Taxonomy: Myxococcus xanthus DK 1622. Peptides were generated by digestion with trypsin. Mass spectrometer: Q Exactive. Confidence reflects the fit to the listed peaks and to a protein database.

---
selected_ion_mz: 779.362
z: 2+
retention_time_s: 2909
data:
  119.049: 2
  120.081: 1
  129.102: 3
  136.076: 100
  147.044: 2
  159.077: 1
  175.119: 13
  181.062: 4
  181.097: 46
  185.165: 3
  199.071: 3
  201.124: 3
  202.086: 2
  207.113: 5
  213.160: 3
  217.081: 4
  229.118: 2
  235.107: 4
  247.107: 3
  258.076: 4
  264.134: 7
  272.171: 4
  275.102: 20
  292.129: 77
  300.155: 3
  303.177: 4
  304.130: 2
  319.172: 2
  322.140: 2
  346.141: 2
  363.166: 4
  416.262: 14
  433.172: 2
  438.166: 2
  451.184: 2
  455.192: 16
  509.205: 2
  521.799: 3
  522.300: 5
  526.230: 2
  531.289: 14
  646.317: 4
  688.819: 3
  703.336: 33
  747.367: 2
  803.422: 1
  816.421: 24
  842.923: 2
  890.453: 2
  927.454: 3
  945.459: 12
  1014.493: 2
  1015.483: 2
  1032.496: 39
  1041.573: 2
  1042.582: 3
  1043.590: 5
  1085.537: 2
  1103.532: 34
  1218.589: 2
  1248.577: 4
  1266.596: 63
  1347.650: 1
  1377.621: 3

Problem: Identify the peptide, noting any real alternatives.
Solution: YQYASELGDDLQR
Estimated probability: 99%
Could also be: -

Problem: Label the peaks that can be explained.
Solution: 136.076: imm Y, 159.077: int(AS), 175.119: y1, 199.071: int(SE-18), 201.124: int(DL-28), 207.113: int(YA-28), 217.081: int(SE), 229.118: int(DL), 235.107: int(YA), 264.134: a2, 275.102: b2-17, 292.129: b2, 300.155: int(ELG), 303.177: y2, 304.130: int(YAS-18), 322.140: int(YAS), 363.166: int(QYA), 416.262: y3, 438.166: b3-17, 451.184: int(YASE), 455.192: b3, 509.205: b4-17, 526.230: b4, 531.289: y4, 646.317: y5, 688.819: y12-18^2+, 703.336: y6, 816.421: y7, 927.454: y8-18, 945.459: y8, 1014.493: y9-18, 1032.496: y9, 1103.532: y10, 1248.577: y11-18, 1266.596: y11, 1377.621: y12-17